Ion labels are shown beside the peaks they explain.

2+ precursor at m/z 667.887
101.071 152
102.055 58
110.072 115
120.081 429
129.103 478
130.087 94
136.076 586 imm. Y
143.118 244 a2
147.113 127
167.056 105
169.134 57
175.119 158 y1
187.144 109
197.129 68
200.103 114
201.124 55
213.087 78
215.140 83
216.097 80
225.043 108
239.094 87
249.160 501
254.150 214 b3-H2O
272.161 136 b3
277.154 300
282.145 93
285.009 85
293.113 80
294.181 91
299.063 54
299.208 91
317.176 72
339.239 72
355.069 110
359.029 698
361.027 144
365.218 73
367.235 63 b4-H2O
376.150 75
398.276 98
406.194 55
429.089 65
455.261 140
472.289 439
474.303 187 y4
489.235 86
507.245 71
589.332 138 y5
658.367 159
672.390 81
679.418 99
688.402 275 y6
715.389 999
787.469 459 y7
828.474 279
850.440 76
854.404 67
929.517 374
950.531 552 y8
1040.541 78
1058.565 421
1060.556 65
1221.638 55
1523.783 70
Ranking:
1. LGTLYVVDSIVR (confidence 99%)
Molecular formula: C61H103N15O18
Intensity explained: 26%
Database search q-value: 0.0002
Protein match: Nrd1 complex RNA-binding subunit (CAALFM_C500790CA, A0A1D8PN05)
Neutral mass: 1333.759 Da
Probable second peptide in the scan: LYETIGWPLSR, charge 2, m/z 667.86; its peaks: b2 277.154, y4 472.289, b4 507.245, y5 658.367, y6 715.389, y7 828.474, y8 929.517, y9 1058.565

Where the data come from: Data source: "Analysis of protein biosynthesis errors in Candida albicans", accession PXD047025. The sample originates from Candida albicans. Conditions of this sample: strain: T0; genotype: wild type; material: cells; medium: YPD; time: exponential phase (OD 1.0-1.5). Cleavage enzyme: trypsin. The data come from Q Exactive.